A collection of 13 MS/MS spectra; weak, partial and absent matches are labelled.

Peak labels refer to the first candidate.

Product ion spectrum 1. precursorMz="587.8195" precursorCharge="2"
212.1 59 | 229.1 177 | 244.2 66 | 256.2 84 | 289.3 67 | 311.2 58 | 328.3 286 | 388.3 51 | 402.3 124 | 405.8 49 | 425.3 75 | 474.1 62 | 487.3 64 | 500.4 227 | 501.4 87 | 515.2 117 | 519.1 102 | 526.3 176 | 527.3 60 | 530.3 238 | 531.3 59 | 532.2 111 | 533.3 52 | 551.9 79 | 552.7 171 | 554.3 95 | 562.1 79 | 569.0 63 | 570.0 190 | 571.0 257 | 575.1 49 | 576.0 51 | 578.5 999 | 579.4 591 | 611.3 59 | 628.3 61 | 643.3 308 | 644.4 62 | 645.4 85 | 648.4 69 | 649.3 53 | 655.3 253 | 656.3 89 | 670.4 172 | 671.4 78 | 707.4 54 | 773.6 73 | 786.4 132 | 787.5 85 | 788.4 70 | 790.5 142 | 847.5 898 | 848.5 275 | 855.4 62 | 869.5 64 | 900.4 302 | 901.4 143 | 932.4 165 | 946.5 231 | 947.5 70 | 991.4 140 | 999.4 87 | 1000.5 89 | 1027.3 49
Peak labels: 212.1 b2-NH3; 229.1 b2; 311.2 b3-NH3; 328.3 b3; 402.3 y3; 515.2 b5-NH3; 530.3 y4; 531.3 y4 iso1; 532.2 b5; 533.3 b5 iso1; 578.5 parent-H2O++; 628.3 b6-NH3; 643.3 y5; 644.4 y5 iso1; 645.4 b6; 790.5 y6; 847.5 y7; 848.5 y7 iso1; 869.5 b8-NH3; 946.5 y8; 947.5 y8 iso1; 1000.5 b9
Matches:
  NNVGFIQLNR	99%

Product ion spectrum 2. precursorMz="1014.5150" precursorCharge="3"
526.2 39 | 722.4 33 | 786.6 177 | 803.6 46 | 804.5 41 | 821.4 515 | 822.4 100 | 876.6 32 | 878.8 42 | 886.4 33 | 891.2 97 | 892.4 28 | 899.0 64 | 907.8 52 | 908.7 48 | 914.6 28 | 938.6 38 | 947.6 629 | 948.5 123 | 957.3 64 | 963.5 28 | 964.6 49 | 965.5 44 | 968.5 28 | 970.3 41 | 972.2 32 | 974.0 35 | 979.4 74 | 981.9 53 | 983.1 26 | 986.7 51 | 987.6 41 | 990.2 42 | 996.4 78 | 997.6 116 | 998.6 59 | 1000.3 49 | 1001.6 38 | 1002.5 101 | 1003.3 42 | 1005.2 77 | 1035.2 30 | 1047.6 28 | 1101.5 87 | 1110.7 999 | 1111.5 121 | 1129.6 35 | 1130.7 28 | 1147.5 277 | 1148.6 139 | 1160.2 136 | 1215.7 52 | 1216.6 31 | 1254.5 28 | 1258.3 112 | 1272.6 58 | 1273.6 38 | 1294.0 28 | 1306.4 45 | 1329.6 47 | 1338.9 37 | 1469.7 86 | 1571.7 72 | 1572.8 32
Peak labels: 526.2 b5; 722.4 b7; 786.6 y15++; 821.4 b8; 822.4 b8 iso1; 891.2 y8; 892.4 y8 iso1; 899.0 y17++; 947.6 y18++; 1101.5 y10-NH3 or y21-H2O++; 1110.7 y21++; 1129.6 b11-H2O; 1130.7 b11-H2O iso1; 1147.5 b11; 1148.6 b11 iso1; 1160.2 y22++; 1215.7 y11; 1216.6 y11 iso1; 1254.5 y12-H2O; 1258.3 y24++; 1272.6 y12; 1273.6 y12 iso1; 1469.7 b14; 1571.7 y15; 1572.8 y15 iso1
Matches:
  TPQQAPVVPQTPPQPTTGPINPSAEQMTK with an M+1 precursor	85%

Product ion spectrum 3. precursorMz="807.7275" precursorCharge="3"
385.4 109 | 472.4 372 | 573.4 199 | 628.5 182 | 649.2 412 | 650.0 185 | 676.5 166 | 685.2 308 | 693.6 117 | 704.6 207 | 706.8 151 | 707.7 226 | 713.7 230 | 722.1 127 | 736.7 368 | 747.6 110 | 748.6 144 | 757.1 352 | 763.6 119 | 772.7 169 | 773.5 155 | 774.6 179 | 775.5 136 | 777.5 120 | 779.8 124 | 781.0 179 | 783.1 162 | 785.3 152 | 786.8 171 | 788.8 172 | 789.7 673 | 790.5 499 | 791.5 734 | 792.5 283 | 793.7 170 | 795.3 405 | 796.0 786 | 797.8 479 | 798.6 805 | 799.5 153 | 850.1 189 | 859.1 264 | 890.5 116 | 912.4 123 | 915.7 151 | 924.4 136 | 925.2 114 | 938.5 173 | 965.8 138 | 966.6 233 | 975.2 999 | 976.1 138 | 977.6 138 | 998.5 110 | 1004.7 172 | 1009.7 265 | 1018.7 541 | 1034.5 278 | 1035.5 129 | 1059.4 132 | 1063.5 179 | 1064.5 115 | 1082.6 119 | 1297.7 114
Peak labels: 385.4 y3; 472.4 y4; 573.4 y5; 628.5 b11-H2O++; 704.6 y6; 757.1 b14-H2O++; 791.5 y7; 792.5 y7 iso1; 850.1 b16-H2O++; 859.1 b16++; 890.5 y8; 975.2 b18++; 977.6 y9; 1009.7 b19-H2O++; 1018.7 b19++; 1034.5 y10; 1035.5 y10 iso1; 1082.6 y20++ or b9-NH3
Matches:
  QQAVEREEESSLGSVSMTSPLR with an M+1 precursor	90%

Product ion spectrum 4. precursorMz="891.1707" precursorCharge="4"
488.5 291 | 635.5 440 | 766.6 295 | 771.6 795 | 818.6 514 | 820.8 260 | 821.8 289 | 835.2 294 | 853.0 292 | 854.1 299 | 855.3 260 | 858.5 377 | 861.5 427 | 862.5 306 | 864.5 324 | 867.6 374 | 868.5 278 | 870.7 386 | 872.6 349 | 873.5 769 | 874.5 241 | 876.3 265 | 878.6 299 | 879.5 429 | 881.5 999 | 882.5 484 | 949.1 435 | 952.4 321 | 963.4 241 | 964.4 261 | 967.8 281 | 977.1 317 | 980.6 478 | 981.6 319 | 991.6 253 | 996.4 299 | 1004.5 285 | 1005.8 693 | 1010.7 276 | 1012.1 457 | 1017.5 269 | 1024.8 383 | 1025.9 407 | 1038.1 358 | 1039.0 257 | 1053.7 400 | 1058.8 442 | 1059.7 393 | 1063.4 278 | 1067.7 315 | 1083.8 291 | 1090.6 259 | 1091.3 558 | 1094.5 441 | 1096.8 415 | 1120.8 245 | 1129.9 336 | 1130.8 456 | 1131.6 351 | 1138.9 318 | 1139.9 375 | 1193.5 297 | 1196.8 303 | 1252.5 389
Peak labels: 488.5 y4; 635.5 y5; 766.6 y6; 820.8 b16++; 881.5 y7; 882.5 y7 iso1; 949.1 b18++; 980.6 y8; 981.6 y8 iso1; 1005.8 b19++; 1010.7 y17++; 1094.5 b11; 1193.5 b12
Matches:
  DGAVGC[Carbamidomethyl]GVFC[Carbamidomethyl]AVYNAVQQIQQDAEVDMFTIVR with an M+1 precursor	85%

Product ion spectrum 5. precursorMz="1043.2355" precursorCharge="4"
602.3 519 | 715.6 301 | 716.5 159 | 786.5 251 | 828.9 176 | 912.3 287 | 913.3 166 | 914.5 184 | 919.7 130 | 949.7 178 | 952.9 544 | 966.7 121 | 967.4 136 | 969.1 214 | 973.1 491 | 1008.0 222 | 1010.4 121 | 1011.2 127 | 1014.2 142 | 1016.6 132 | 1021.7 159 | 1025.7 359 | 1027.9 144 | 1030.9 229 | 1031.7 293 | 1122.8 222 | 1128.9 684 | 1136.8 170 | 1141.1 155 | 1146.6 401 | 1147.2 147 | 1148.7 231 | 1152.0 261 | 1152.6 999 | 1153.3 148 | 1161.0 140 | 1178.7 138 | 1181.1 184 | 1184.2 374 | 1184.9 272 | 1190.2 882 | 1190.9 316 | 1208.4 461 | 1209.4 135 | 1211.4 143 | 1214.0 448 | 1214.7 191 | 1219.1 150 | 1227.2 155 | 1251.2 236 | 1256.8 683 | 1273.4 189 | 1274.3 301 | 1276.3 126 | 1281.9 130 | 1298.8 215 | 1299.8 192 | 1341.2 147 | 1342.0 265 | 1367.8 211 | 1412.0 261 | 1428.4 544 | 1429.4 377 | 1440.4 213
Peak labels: 602.3 y5; 715.6 y6; 716.5 y6 iso1; 786.5 y7; 914.5 y8; 966.7 b11; 1031.7 b21++; 1128.9 b32+++; 1152.6 b33+++; 1190.2 y20++ or b34+++; 1208.4 y33+++; 1214.0 b35+++; 1251.2 y35+++; 1412.0 b27++; 1440.4 b28++
Matches:
  SSLMGAGASGFGGRDPWGVRDEPEEFEGFDNQAIAQQQK with an M+1 precursor	85%

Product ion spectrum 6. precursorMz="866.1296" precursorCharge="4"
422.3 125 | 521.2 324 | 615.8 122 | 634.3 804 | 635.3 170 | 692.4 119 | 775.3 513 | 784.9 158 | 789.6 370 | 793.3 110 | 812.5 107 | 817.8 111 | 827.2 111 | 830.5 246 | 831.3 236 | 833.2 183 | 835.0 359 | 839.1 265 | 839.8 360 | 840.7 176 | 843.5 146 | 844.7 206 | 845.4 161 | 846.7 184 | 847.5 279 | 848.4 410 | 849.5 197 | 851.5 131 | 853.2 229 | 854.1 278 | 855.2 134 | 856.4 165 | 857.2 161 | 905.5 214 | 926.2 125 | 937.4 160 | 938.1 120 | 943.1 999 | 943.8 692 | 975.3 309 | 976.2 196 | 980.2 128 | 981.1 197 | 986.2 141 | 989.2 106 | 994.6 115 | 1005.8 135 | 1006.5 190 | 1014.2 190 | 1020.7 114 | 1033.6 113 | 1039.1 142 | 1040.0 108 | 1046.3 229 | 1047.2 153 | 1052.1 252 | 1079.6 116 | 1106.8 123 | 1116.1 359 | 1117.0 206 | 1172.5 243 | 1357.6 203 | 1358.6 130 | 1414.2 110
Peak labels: 422.3 y3; 521.2 y4; 615.8 y11++; 634.3 y5; 635.3 y5 iso1; 938.1 b15++; 994.6 b16++ or y17-H2O++; 1052.1 b17++; 1116.1 b18++; 1357.6 b23++; 1414.2 b24++
Matches:
  NKDTQDSNYQTC[Carbamidomethyl]QMC[Carbamidomethyl]LDQPSGQNILVC[Carbamidomethyl]SR with an M+1 precursor	85%

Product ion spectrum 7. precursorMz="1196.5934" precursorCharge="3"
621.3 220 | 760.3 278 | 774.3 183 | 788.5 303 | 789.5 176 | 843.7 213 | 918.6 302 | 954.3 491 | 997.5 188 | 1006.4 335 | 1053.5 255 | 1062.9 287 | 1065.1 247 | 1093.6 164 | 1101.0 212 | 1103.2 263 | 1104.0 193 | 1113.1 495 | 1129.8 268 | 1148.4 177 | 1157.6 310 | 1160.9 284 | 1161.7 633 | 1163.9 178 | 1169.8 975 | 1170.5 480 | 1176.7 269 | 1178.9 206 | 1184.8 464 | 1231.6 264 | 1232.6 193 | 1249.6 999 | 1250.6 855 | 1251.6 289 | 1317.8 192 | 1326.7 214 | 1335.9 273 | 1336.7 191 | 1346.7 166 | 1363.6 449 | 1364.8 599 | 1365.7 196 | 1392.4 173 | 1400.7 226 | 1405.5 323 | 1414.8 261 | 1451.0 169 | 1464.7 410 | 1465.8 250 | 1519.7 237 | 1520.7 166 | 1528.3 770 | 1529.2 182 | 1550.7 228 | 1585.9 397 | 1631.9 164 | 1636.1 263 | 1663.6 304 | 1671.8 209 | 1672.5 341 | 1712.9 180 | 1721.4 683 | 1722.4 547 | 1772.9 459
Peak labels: 760.3 y7; 918.6 y9; 954.3 b17++; 1053.5 b19-H2O++; 1062.9 b19++; 1113.1 b20++; 1170.5 b21++; 1231.6 y12-H2O; 1232.6 y12-H2O iso1; 1249.6 y12; 1250.6 y12 iso1; 1326.7 b24-H2O++; 1335.9 b24++; 1363.6 y13; 1400.7 y25++; 1414.8 b26++; 1464.7 y14; 1465.8 y14 iso1; 1528.3 b28++; 1585.9 b29++; 1631.9 b15; 1636.1 b30++; 1671.8 b31++; 1721.4 b32++
Matches:
  DVFQ[Deamidated]AAGVPVKFEEIYLSETNPSM[Oxidation]SANLDTAVK	35%
  DVFQAAGVPVKFEEIYLSETN[Deamidated]PSM[Oxidation]SANLDTAVK	20%
  DVFQAAGVPVKFEEIYLSETNPSM[Oxidation]SANLDTAVK with an M+1 precursor	10%

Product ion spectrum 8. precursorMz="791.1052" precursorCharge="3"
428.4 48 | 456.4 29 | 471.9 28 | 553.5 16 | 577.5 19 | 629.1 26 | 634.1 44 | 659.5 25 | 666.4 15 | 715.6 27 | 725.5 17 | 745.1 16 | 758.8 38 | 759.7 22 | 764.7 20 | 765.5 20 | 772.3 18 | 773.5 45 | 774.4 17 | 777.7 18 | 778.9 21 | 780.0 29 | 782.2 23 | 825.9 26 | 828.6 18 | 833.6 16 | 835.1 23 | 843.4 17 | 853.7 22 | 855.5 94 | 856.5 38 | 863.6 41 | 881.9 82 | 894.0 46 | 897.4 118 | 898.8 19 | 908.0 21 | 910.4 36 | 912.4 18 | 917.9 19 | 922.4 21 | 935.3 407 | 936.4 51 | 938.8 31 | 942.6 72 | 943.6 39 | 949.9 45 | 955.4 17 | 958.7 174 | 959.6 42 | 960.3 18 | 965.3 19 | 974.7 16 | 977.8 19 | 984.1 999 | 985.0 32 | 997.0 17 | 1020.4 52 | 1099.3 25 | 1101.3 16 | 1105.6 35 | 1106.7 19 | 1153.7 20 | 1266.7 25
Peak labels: 456.4 b5; 471.9 y8++; 634.1 b12++; 659.5 y5; 715.6 b13++; 780.0 y13++; 853.7 y14++; 855.5 y7; 856.5 y7 iso1; 942.6 y8; 943.6 y8 iso1; 958.7 y16++; 1099.3 b20++; 1105.6 y9; 1106.7 y9 iso1; 1266.7 b12
Matches:
  GLN[Deamidated]GIPLFVQLLYSPVENIQR	90%

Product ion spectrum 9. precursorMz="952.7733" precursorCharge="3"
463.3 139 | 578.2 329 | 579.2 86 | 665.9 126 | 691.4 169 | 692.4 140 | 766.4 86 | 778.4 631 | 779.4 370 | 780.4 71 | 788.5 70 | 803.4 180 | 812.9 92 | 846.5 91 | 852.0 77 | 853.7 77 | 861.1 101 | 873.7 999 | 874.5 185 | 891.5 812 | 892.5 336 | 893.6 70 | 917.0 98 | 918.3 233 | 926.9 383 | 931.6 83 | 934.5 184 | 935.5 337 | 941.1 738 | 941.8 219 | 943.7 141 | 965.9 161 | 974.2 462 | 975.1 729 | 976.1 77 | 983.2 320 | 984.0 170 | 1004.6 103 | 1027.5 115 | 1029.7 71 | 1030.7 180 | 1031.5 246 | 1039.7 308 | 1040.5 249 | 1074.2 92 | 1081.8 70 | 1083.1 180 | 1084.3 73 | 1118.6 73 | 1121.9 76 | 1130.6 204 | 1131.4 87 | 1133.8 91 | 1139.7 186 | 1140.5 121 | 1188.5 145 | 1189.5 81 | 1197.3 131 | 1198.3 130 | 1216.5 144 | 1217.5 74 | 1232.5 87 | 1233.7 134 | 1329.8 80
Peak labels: 463.3 y4; 578.2 y5; 579.2 y5 iso1; 691.4 y6; 778.4 y7; 779.4 y7 iso1; 788.5 b7; 891.5 y8; 892.5 y8 iso1; 941.8 y16++; 983.2 b17++; 1004.6 y9; 1030.7 b18-H2O++; 1039.7 b18++; 1074.2 b19-H2O++; 1083.1 b19++; 1118.6 y10; 1130.6 b20-H2O++; 1133.8 y20++; 1139.7 b20++; 1197.3 b21++; 1216.5 b11-NH3; 1217.5 b11-NH3 iso1; 1232.5 y11; 1233.7 b11; 1329.8 y12-H2O
Matches:
  QASFRPTSVC[Carbamidomethyl]VDC[Carbamidomethyl]DNNILSLDSNSR with an M+1 precursor	70%
  Q[Deamidated]ASFRPTSVC[Carbamidomethyl]VDC[Carbamidomethyl]DNNILSLDSNSR	5%

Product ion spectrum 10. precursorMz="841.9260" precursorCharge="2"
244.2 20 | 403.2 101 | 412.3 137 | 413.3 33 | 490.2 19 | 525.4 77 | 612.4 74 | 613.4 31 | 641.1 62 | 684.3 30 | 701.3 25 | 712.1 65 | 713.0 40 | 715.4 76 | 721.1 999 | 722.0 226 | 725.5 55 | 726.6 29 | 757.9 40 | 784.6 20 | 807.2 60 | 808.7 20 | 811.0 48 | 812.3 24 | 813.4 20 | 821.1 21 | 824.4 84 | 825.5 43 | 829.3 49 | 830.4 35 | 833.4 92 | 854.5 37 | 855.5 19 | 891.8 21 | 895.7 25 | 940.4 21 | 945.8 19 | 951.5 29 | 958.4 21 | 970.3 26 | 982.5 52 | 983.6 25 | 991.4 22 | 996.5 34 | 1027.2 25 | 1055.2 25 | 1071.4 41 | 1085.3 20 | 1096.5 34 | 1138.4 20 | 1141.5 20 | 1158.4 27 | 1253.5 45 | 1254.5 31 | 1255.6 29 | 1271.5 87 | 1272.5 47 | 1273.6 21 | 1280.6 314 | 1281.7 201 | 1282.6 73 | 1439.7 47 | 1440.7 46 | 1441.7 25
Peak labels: 244.2 y2; 403.2 b3; 412.3 y4; 413.3 y4 iso1; 525.4 y5; 612.4 y6; 613.4 y6 iso1; 684.3 b6-NH3; 701.3 b6; 721.1 y13++; 725.5 y7; 726.6 y7 iso1; 812.3 b7-NH3; 829.3 b7; 854.5 y8; 855.5 y8 iso1; 940.4 b8-H2O; 958.4 b8; 982.5 y9; 983.6 y9 iso1; 1071.4 b9; 1096.5 y10; 1141.5 b10-NH3; 1158.4 b10; 1253.5 b11-H2O; 1271.5 b11; 1272.5 b11 iso1; 1280.6 y12; 1281.7 y12 iso1; 1439.7 b13
Matches:
  LEC[Carbamidomethyl]PSNQQ[Deamidated]LSLPAPK	85%
  LEC[Carbamidomethyl]PSNQ[Deamidated]QLSLPAPK	15%
Too few site-determining ions to place the modification firmly.

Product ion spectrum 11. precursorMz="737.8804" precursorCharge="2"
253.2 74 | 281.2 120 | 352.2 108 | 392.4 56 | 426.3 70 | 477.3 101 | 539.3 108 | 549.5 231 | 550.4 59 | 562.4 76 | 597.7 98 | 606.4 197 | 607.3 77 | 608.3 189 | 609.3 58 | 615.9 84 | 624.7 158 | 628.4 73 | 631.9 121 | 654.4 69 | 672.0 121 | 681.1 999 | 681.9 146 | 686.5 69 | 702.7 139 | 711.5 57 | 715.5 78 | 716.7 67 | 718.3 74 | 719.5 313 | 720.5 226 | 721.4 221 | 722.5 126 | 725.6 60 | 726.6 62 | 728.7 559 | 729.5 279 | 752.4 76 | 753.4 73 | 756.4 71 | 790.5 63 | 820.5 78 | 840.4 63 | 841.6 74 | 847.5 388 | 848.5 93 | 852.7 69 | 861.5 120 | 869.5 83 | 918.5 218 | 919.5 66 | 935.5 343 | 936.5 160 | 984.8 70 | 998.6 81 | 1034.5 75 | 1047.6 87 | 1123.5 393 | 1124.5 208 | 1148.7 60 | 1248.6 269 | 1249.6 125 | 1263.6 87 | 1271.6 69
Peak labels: 477.3 y4; 539.3 b6-H2O; 606.4 y5; 607.3 y5 iso1; 615.9 y13-H2O++; 628.4 b7; 719.5 y6; 728.7 parent-H2O++; 756.4 b9; 790.5 y7; 847.5 y8; 848.5 y8 iso1; 869.5 b10; 918.5 y9; 919.5 y9 iso1; 998.6 b11; 1047.6 y10; 1248.6 y13; 1249.6 y13 iso1; 1271.6 b13
Matches:
  LIGGSEAGAIEC[Propionamide]VGK	75%

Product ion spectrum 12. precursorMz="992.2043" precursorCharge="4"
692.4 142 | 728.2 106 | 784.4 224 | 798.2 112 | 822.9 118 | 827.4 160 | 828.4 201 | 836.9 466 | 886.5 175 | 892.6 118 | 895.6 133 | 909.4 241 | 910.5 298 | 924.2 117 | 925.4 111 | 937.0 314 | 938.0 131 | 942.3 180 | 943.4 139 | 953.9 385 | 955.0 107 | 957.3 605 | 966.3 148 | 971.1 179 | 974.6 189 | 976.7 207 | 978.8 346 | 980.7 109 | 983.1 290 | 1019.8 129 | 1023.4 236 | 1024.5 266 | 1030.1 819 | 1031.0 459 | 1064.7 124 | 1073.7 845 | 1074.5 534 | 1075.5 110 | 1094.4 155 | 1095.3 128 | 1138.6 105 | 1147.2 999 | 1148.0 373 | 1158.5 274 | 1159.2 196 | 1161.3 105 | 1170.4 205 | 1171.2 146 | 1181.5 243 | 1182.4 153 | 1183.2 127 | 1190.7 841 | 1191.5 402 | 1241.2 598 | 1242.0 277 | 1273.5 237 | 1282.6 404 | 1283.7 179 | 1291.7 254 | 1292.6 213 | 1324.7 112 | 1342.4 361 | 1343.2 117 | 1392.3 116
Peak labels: 692.4 b12++; 836.9 b15++ or y14++; 886.5 y15++; 909.4 y8; 910.5 b16++; 937.0 y16++; 953.9 b17++; 1030.1 y18++; 1073.7 y19++; 1147.2 y20++ or b21++; 1190.7 y21++; 1241.2 y22++; 1282.6 b11; 1283.7 b11 iso1; 1291.7 y23++; 1342.4 y24++
Matches:
  VDKIPEQDEEVTTTSFSGETVEADRYEPDYTSQAK with an M+1 precursor	85%

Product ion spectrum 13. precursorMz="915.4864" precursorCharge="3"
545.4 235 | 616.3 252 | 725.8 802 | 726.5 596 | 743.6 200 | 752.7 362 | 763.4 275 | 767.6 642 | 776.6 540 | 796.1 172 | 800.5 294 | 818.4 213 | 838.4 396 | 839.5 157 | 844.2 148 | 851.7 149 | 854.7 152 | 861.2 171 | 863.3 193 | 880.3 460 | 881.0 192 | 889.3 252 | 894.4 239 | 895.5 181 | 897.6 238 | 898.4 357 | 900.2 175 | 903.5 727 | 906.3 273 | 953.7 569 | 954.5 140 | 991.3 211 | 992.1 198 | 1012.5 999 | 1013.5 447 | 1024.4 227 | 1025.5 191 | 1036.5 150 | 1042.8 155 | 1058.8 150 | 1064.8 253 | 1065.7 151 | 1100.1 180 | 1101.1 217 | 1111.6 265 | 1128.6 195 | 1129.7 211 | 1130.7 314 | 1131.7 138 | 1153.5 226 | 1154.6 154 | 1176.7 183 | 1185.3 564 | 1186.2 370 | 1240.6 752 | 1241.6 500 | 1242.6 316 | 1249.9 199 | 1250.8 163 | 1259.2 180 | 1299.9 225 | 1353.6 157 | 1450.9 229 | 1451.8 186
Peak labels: 545.4 y5 or b11++; 616.3 y6; 743.6 b15-H2O++; 752.7 b15++; 763.4 y7; 796.1 b16++; 838.4 b8; 839.5 b8 iso1; 851.7 b17-H2O++; 953.7 y18++; 991.3 b19++; 1024.4 y9; 1064.8 b20++; 1100.1 b21++; 1128.6 b22++; 1130.7 y22++; 1153.5 y10; 1154.6 y10 iso1; 1185.3 b23++; 1240.6 y11; 1241.6 y11 iso1; 1249.9 b24++; 1353.6 y12
Matches:
  LKLEPEGAPGPLSTLSENFFAGIEVK with an M+1 precursor	65%
  LKLEPEGAPGPLSTLSEN[Deamidated]FFAGIEVK	15%
The 1 Da shift has two readings: isotope or deamidation.

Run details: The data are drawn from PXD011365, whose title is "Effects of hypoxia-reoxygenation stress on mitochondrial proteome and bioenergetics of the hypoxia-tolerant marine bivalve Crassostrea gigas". The analysed material came from Magallana gigas. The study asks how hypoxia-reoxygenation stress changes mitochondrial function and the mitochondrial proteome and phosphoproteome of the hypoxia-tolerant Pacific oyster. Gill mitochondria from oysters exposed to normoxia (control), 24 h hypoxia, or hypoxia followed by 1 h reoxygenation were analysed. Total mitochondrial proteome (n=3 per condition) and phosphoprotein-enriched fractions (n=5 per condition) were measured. The protease used was trypsin. Expect fragment mass errors of up to 0.5 m/z.